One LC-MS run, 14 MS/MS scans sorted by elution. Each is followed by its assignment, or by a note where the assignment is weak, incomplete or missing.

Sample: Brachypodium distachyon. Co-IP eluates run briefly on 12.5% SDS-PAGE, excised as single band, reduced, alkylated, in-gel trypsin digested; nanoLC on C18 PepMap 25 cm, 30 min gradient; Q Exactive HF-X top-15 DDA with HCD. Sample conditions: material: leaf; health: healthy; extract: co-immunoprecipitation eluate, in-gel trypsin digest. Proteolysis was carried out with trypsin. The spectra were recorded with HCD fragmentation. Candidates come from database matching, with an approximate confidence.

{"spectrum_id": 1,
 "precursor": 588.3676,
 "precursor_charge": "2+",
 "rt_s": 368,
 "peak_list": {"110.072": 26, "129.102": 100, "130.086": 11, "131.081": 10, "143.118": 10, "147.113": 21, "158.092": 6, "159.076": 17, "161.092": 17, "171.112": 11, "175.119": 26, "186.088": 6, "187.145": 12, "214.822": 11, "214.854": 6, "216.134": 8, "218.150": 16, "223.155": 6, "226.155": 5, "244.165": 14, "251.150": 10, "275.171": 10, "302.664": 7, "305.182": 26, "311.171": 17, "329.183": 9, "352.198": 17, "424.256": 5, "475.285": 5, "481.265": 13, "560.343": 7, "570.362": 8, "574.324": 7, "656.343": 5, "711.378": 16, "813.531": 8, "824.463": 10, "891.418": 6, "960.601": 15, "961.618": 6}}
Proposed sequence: SKFNAVILKR
Confidence in the match: 90%
Precursor mass error: +1.7 ppm
Backbone bonds with an ion: 3 of 9
Order taken from the database: S1-K2, N4-K9
Fragment ions:
175.119,y1
813.531,y7
960.601,y8
216.134,b2
158.092,y1-NH3
Another precursor seems to contribute: TLHLHALDGAK (2+, m/z 588.33): y1 147.113, y2 218.150, y3 275.171, b3 352.198, y7 711.378, y8 824.463

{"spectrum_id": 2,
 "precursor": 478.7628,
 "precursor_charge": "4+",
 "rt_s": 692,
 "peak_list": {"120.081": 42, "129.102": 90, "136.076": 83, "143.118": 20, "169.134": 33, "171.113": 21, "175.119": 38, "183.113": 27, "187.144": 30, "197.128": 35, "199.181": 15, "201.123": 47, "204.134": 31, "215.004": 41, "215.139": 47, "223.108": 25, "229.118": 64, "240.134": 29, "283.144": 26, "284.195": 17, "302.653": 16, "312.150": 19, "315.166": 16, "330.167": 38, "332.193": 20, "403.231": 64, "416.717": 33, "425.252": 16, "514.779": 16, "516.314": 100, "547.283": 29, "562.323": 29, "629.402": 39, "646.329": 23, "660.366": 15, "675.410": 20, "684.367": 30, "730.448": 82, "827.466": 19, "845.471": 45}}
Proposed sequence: IGRIEDVTPVPTDSTRR
Confidence in the match: 90%
Precursor mass error: +2.5 ppm
Backbone bonds with an ion: 5 of 16
Order taken from the database: I1-G2, R3-D6, V7-T8, P9-V10, P11-R16
Fragment ions:
175.119,y1
416.717,y7++
514.779,y9++
171.113,b2
684.367,b6
143.118,a2

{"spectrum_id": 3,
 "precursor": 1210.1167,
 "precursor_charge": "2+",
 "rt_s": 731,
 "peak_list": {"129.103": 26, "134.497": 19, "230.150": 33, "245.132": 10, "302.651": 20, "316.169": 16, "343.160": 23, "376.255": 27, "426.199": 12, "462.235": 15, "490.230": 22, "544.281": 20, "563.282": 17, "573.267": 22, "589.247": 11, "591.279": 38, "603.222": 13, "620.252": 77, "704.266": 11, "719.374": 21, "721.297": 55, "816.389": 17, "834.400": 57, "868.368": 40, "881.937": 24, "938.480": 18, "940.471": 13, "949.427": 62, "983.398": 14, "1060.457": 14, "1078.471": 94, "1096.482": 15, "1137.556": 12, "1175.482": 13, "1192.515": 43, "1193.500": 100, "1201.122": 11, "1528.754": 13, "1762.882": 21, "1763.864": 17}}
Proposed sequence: IMALDLPHGGHLSHGYQTDTKK
Confidence in the match: 90%
Precursor mass error: +3.1 ppm
Backbone bonds with an ion: 7 of 21
Order taken from the database: I1-M2, L4-D5, P7-H8, G9-H14, G15-D19, T20-K22
Fragment ions:
376.255,y3
940.471,y8
1528.754,y14
881.937,y16++
938.480,y17++
245.132,b2
316.169,b3
544.281,b5
129.103,y1-H2O

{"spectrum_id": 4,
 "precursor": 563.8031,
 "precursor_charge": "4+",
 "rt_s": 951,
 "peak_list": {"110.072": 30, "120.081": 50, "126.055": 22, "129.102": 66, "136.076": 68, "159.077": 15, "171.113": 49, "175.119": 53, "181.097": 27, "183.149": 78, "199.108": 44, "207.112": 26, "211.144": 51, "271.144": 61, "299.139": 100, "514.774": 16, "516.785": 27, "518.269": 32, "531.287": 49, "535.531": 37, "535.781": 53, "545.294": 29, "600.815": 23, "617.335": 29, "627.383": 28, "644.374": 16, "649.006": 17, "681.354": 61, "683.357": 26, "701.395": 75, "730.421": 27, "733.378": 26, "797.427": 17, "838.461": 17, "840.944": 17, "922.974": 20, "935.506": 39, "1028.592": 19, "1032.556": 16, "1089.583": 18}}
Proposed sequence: IPPTYSKTFQGPPHGIQVER
Confidence in the match: 99%
Precursor mass error: +3.7 ppm
Backbone bonds with an ion: 14 of 19
Order taken from the database: T4-Y5, T8-Q10, Q17-E19
Fragment ions:
175.119,y1
531.287,y4
644.374,y5
701.395,y6
838.461,y7
935.506,y8
1032.556,y9
516.785,y9++
1089.583,y10
545.294,y10++
733.378,y13++
797.427,y14++
840.944,y15++
649.006,y17+++
681.354,y18+++
535.531,y19++++
211.144,b2
600.815,y11-NH3++
183.149,a2
171.113,internal GI
181.097,internal PT-H2O
199.108,internal PT
110.072,imm(H)
120.081,imm(F)
136.076,imm(Y)
535.781,y19++++ M+1

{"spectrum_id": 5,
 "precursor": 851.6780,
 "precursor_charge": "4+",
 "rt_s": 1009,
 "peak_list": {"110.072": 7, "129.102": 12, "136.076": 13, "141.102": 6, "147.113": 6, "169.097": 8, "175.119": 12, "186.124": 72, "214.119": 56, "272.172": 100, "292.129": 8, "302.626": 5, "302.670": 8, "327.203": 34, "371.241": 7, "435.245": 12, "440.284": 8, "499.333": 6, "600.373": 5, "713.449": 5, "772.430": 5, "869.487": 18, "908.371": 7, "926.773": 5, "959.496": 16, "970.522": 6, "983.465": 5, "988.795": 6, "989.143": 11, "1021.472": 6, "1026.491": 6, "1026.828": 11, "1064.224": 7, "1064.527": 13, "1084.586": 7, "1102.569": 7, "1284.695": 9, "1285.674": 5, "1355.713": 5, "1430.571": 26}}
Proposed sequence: NVIIWGNHSSSQYPDVNHATVNTPSGEKPVR
Confidence in the match: 90%
Precursor mass error: +3.6 ppm
Backbone bonds with an ion: 14 of 30
Order taken from the database: N1-V2, G6-Y13, P14-H18, T20-V21, S25-E27, P29-V30
Fragment ions:
175.119,y1
371.241,y3
186.124,y3++
499.333,y4
772.430,y7
869.487,y8
435.245,y8++
970.522,y9
1084.586,y10
1284.695,y12
1355.713,y13
959.496,y18++
926.773,y26+++
988.795,y27+++
1026.491,y28+++
214.119,b2
327.203,b3
440.284,b4
292.129,internal QY
110.072,imm(H)
136.076,imm(Y)
1026.828,y28+++ M+1

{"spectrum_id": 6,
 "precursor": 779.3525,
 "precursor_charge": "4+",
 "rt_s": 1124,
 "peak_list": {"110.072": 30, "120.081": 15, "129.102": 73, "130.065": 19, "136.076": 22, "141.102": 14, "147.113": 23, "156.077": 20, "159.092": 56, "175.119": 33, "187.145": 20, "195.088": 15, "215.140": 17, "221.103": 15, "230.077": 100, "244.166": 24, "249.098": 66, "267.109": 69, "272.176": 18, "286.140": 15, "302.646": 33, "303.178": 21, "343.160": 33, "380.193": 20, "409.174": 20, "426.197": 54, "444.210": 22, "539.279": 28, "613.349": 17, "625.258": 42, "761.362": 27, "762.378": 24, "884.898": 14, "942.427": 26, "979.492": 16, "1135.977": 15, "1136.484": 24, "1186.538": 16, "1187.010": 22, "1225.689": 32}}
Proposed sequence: DNLTLWTSDNADEGGDEIKEASKPEGEGH
Confidence in the match: 90%
Precursor mass error: +3.6 ppm
Backbone bonds with an ion: 8 of 28
Order taken from the database: D1-N2, L5-T7, S8-A11, E13-K23, P24-G28
Fragment ions:
156.077,y1
625.258,y6
884.898,y17++
942.427,y18++
1135.977,y22++
230.077,b2
343.160,b3
444.210,b4
195.088,y2-H2O
426.197,b4-H2O
539.279,b5-H2O
110.072,imm(H)
159.092,imm(W)
1136.484,y22++ M+1

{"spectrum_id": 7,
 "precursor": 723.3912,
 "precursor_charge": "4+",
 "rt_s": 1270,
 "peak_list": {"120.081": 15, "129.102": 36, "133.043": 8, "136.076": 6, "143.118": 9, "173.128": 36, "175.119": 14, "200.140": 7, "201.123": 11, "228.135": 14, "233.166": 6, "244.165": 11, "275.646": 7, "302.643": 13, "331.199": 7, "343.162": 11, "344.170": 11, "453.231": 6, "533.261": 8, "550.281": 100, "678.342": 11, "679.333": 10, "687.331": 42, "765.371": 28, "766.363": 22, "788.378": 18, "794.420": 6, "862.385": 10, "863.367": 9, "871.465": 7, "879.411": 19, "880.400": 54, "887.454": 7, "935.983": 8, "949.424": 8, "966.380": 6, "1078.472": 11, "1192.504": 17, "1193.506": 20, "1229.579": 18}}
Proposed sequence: SLNDHKVLLEGTLLKPNMVTPGSDSPK
Confidence in the match: 90%
Precursor mass error: +3.0 ppm
Backbone bonds with an ion: 12 of 26
Order taken from the database: S1-L2, N3-V7, G11-L14, P16-M18, P21-G22, S23-D24, P26-K27
Fragment ions:
244.165,y2
331.199,y3
533.261,y5
687.331,y7
344.170,y7++
788.378,y8
887.454,y9
1229.579,y12
679.333,y13++
453.231,y13+++
871.465,y17++
935.983,y18++
201.123,b2
794.420,b7
129.102,y1-H2O
173.128,a2
343.162,internal LND

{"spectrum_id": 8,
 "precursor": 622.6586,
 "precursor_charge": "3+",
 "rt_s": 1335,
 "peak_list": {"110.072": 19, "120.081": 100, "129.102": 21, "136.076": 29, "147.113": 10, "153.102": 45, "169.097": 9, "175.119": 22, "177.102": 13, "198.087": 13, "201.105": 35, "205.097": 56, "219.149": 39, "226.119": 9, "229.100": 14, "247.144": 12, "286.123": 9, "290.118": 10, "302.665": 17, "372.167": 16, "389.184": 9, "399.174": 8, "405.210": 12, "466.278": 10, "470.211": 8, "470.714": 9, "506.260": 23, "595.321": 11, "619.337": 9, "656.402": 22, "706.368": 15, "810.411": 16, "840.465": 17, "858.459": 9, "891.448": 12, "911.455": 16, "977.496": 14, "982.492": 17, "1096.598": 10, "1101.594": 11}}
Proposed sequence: FVYAHFPINASITSGNK
Confidence in the match: 99%
Precursor mass error: +3.6 ppm
Backbone bonds with an ion: 8 of 16
Order taken from the database: F1-V2, Y3-F6, P7-I8, N9-A10, S14-N16
Fragment ions:
147.113,y1
405.210,y4
506.260,y5
619.337,y6
706.368,y7
891.448,y9
1101.594,y11
810.411,y15++
247.144,b2
129.102,y1-H2O
219.149,a2
372.167,internal YAH
110.072,imm(H)
120.081,imm(F)
136.076,imm(Y)
Another precursor seems to contribute: FGVPMGYGGPHAAFLATSQEYKR (4+, m/z 621.81): y1 175.119, b2 205.097, y3 466.278, y4 595.321, y7 911.455, y8 982.492

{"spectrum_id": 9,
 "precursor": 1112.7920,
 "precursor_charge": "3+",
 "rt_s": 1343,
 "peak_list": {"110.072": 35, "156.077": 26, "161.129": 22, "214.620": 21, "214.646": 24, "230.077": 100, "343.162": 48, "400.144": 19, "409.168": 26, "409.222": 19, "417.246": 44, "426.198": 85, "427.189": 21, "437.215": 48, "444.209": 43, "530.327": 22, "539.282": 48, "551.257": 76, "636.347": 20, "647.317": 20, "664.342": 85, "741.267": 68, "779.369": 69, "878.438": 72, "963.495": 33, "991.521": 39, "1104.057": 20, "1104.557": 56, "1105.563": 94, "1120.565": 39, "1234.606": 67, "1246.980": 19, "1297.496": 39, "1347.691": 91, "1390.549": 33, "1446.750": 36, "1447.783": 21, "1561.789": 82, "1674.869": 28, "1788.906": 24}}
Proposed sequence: DNLTLWTSDMQDDAGDEMRDASKPEDDEH
Confidence in the match: 90%
Precursor mass error: +2.3 ppm
Backbone bonds with an ion: 9 of 28
Order taken from the database: D1-N2, S8-K23, P24-D26, D27-E28
Fragment ions:
156.077,y1
400.144,y3
741.267,y6
1246.980,y22++
1297.496,y23++
1390.549,y24++
230.077,b2
343.162,b3
444.209,b4
426.198,b4-H2O
539.282,b5-H2O
110.072,imm(H)

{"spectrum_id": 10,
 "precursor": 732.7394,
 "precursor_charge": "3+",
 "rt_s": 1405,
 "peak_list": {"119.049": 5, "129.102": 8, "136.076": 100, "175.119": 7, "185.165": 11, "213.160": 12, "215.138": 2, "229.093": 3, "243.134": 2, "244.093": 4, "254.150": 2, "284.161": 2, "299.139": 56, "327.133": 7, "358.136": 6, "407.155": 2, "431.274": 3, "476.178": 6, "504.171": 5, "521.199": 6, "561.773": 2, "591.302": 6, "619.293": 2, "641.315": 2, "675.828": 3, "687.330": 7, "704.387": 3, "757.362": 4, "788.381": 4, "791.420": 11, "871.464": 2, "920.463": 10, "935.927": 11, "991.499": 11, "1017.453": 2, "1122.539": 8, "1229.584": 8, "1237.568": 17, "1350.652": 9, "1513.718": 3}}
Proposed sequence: VLLEGTLLKPNMVTPGSDSPK
Confidence in the match: 90%
Precursor mass error: +4.2 ppm
Backbone bonds with an ion: 5 of 20
Order taken from the database: V1-L2, L3-E4, G5-K9, P10-V13, P15-K21
Fragment ions:
687.330,y7
788.381,y8
1229.584,y12
871.464,y17++
213.160,b2
129.102,y1-H2O
185.165,a2
Another precursor seems to contribute: YYGGNEYIDMAESLC(cam)QKR (3+, m/z 733.00): y1 175.119, b2 327.133, y3 431.274, y4 591.302, y5 704.387, y6 791.420, y7 920.463, y8 991.499, y9 1122.539, y10 1237.568, y11 1350.652, y12 1513.718

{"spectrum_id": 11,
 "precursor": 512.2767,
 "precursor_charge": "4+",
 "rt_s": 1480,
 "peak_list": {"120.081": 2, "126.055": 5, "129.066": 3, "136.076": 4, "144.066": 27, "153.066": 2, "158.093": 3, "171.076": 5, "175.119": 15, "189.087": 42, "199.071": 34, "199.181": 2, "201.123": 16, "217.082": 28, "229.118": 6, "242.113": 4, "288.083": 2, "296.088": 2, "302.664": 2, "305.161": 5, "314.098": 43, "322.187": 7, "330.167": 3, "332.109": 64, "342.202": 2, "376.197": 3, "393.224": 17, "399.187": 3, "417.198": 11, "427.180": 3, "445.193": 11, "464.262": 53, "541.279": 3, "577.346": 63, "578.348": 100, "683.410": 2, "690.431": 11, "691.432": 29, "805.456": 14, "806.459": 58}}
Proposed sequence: KLAALADLYVNDAFGTAHR
Confidence in the match: 60%
Fragment ions:
175.119,y1
541.279,y5
683.410,b7
342.202,b7++
158.093,y1-NH3
120.081,imm(F)
136.076,imm(Y)
Another precursor seems to contribute: DTDILAAFR (2+, m/z 511.27): b2 217.082, y2 322.187, b3 332.109, y3 393.224, b4 445.193, y4 464.262, y5 577.346, y6 690.431, y7 805.456

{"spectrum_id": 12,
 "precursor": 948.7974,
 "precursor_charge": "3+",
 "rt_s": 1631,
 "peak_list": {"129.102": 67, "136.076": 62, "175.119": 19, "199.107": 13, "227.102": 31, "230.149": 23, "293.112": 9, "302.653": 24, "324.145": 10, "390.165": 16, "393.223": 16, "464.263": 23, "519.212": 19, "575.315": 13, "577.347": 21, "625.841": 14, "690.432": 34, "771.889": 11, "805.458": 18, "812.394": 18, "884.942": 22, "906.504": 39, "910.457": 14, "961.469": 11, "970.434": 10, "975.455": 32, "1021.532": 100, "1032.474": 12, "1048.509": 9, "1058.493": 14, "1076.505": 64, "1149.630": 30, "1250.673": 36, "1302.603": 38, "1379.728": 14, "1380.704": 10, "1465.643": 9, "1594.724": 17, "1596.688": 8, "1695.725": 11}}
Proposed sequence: DYRLTYYTPEYETKDTDILAAFR
Confidence in the match: 99%
Precursor mass error: +1.7 ppm
Backbone bonds with an ion: 16 of 22
Order taken from the database: Y2-Y6, P9-E10, A21-F22
Fragment ions:
175.119,y1
393.223,y3
464.263,y4
577.347,y5
690.432,y6
805.458,y7
906.504,y8
1021.532,y9
1149.630,y10
575.315,y10++
1250.673,y11
625.841,y11++
1379.728,y12
771.889,y13++
884.942,y15++
910.457,y22+++
812.394,b6
975.455,b7
1076.505,b8
1302.603,b10
1594.724,b12
1058.493,b8-H2O
1048.509,a8
199.107,internal TP
227.102,internal PE
230.149,internal TK
293.112,internal EY
390.165,internal PEY
519.212,internal PEYE
136.076,imm(Y)

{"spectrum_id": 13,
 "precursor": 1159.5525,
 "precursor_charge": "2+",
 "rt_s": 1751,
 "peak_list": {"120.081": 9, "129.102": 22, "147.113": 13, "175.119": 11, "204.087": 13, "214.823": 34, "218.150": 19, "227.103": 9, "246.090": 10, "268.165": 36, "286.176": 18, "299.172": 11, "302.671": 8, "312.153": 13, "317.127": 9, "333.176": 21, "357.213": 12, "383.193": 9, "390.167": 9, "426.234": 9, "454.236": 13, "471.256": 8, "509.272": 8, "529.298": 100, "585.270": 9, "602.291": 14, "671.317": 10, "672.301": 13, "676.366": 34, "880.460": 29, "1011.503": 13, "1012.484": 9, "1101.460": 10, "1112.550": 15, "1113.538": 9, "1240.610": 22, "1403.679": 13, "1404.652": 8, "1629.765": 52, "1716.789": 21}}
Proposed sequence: ATIANMSPEYGATMGFFPVDAK
Confidence in the match: 99%
Precursor mass error: +6.3 ppm
Backbone bonds with an ion: 15 of 21
Order taken from the database: A1-I3, P8-E9, G11-A12, G15-F16, P18-V19
Fragment ions:
147.113,y1
218.150,y2
333.176,y3
529.298,y5
676.366,y6
880.460,y8
1011.503,y9
1112.550,y10
1240.610,y12
1403.679,y13
1629.765,y15
1716.789,y16
286.176,b3
357.213,b4
471.256,b5
602.291,b6
129.102,y1-H2O
268.165,b3-H2O
454.236,b5-NH3
585.270,b6-NH3
671.317,b7-H2O
672.301,b7-NH3
227.103,internal PE
246.090,internal NM
299.172,internal IAN
312.153,internal PVD
317.127,internal ANM
383.193,internal PVDA
390.167,internal PEY
120.081,imm(F)

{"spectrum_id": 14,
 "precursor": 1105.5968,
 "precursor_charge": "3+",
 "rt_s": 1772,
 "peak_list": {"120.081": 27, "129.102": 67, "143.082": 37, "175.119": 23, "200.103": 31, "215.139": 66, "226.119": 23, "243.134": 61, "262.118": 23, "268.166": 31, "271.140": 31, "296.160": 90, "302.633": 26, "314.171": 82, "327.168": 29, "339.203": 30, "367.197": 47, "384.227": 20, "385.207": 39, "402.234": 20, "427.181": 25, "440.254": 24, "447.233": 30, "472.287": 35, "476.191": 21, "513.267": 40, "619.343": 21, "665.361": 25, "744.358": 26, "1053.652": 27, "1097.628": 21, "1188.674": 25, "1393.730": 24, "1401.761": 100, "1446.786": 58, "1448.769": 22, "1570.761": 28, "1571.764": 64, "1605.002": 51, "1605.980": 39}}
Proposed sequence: ELAAQPDVDGFLVGGASLKPEFIDIINSATVK
Confidence in the match: 60%
Fragment ions:
619.343,y6
1446.786,y13
1188.674,y23++
1401.761,y27++
243.134,b2
314.171,b3
385.207,b4
513.267,b5
129.102,y1-H2O
296.160,b3-H2O
367.197,b4-H2O
215.139,a2
143.082,internal AA
200.103,internal AQ
226.119,internal QP
271.140,internal AAQ
384.227,internal LAAQ
427.181,internal PDVD
120.081,imm(F)